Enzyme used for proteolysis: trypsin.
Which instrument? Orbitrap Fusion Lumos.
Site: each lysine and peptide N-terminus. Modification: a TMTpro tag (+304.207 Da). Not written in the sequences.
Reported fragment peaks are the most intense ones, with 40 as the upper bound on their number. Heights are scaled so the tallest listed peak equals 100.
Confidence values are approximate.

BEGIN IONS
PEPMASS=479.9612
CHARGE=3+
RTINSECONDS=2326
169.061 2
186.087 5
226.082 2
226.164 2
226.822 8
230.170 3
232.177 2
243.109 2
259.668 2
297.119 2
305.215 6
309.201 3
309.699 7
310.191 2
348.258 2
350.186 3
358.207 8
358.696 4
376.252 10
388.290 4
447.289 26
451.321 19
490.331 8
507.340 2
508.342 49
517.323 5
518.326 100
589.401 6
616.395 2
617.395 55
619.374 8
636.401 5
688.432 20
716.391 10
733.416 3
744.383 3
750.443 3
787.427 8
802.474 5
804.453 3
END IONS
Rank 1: AAAVANQGK (prob. 99%)
Elemental formula: C50[13C]14H110N14[15N]4O18; Calculated monoisotopic mass: 1436.8597 Da; Mass error: +1.5 ppm; Share of listed intensity explained: 81%; Bonds covered: 8 of 8
Fragment assignments: 451.321: y1+, 226.164: y1++, 508.342: y2+, 636.401: y3+, 750.443: y4+, 376.252: b1+, 447.289: b2+, 518.326: b3+, 617.395: b4+, 688.432: b5+, 802.474: b6+, 619.374: y3-NH3+, 310.191: y3-NH3++, 733.416: y4-NH3+, 804.453: y5-NH3+, 348.258: a1+, 490.331: a3+, 589.401: a4+, 186.087: internal AN, 243.109: internal NQ, 305.215: whole tag